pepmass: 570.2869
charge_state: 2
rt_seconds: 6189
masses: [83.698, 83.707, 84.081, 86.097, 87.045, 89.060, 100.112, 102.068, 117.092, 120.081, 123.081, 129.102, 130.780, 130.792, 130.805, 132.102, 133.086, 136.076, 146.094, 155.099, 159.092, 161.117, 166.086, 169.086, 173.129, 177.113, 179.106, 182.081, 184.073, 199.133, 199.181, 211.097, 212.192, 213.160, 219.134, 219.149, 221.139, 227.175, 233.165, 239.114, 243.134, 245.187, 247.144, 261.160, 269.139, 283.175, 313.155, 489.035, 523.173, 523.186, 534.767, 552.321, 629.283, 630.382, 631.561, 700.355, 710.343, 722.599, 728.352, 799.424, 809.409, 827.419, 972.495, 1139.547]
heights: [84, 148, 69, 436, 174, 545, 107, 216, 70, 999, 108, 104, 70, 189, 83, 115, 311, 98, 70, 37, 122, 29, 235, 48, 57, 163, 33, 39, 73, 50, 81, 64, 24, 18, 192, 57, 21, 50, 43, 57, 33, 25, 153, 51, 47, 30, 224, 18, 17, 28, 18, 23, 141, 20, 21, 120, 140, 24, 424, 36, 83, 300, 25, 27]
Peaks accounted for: 120.081: immonium F | 159.092: immonium W | 166.086: y1 | 239.114: b2 | 313.155: y2 | 629.283: b5 | 700.355: a6 | 710.343: b6-H2O | 728.352: b6 | 799.424: a7 | 809.409: b7-H2O | 827.419: b7
Top hit: HTFWGVVFF, probability 0.99
PTMs: none
Intensity explained: 38%
Protein match: Gamma-secretase subunit APH-1A (APH1A, Q96BI3)
Position in protein: 171-179
Species: Homo sapiens
Measured neutral mass: 1138.559 Da

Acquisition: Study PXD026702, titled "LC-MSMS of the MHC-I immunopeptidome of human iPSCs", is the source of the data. The sample was obtained from Homo sapiens. The sample: strain: Fibro-iPSC; material: cells; treatment: interferon gamma; dose: 40 ng/mL; time: 72 hours; extract: MHC class I immunoprecipitation (W6/32). There was no protease digestion in this experiment. Instrument used: Q Exactive HF.